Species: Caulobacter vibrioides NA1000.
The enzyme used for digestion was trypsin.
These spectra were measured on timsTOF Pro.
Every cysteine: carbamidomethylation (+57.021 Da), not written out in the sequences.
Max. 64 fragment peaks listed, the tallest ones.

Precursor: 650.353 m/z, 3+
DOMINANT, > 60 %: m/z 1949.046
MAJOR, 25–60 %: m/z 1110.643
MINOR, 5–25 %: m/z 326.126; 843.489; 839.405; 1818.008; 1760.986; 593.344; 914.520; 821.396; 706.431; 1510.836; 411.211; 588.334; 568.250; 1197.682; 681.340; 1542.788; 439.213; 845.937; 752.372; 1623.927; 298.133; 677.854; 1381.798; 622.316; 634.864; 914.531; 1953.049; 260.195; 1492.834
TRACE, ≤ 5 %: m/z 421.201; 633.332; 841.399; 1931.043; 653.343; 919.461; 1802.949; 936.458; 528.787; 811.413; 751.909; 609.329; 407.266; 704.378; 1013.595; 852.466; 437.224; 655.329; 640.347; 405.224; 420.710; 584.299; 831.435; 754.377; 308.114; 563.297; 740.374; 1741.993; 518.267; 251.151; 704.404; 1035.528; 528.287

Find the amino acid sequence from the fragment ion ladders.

Precursor m/z 650.353, charge 3+, neutral mass 1948.037 Da.

y fragments, read from the C-terminus, starting with one water and one proton (19.018):
y2 260.195: +241.177 = maybe K + L/I; order not shown
y3 407.266: +147.071 = F
y4 593.344: +186.078 = W
y5 706.431: +113.087 = L/I
y6 843.489: +137.058 = H
y7 914.520: +71.031 = A
y8 1013.595: +99.075 = V
y9 1110.643: +97.048 = P
y10 1197.682: +87.039 = S
y12 1381.798: +184.116 = maybe A + L/I; order not shown
y13 1510.836: +129.038 = E
y14 1623.927: +113.091 = L/I
y15 1760.986: +137.059 = H
y16 1818.008: +57.022 = G
Taking the last y ion from MH+ leaves 131.04 = M

The b ladder begins at 1.007 (a proton) and is read from the N-terminus:
b? 326.126: +325.119 = an open gap
b? 439.213: +113.087 = L/I
b? 568.250: +129.037 = E
b? 681.340: +113.090 = L/I
b? 752.372: +71.032 = A
b? 839.405: +87.033 = S
b? 936.458: +97.053 = P
b? 1035.528: +99.070 = V
b? 1542.788: +507.260 = an open gap
b? 1802.949: +260.161 = maybe F + L/I; order not shown
From the last b ion to the whole peptide (MH+, less water): 128.08 = K

b 1802.949 plus y 260.195 differs from the neutral mass plus two protons by 113.09 = L/I

MGHIELASPVAHIWFLK, calculated mass 1948.039 Da, is the peptide that was matched. The steps do not tell L from I, so the letters chosen there are not shown by the ladders.

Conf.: 0.99
Annotation: y2 +LK at 260.195 | y3 +F at 407.266 | y4 +W at 593.344 | y5 +I at 706.431 | y6 +H at 843.489 | y7 +A at 914.520 | y8 +V at 1013.595 | y9 +P at 1110.643 | y10 +S at 1197.682 | y11(2+) +A at 634.864 | y12 +L at 1381.798 | y13 +E at 1510.836 | y14 +I at 1623.927 | y15 +H at 1760.986 | y16 +G at 1818.008 | b3 +MGH at 326.126 | b4 +I at 439.213 | b5 +E at 568.250 | b6 +L at 681.340 | b7 +A at 752.372 | b8 +S at 839.405 | b9 +P at 936.458 | b10 +V at 1035.528 | b10(2+) at 518.267 | b12(2+) +AH at 622.316 | b14 +IW at 1542.788 | b16 +FL at 1802.949 | y13-H2O at 1492.834 | b3-H2O at 308.114 | b4-H2O at 421.201 | b8-H2O at 821.396 | a3 at 298.133 | a6 at 653.343 | a8 at 811.413 | precursor at 1949.046 | int(HI) at 251.151 | int(PVAH) at 405.224 | int(HIWF) at 584.299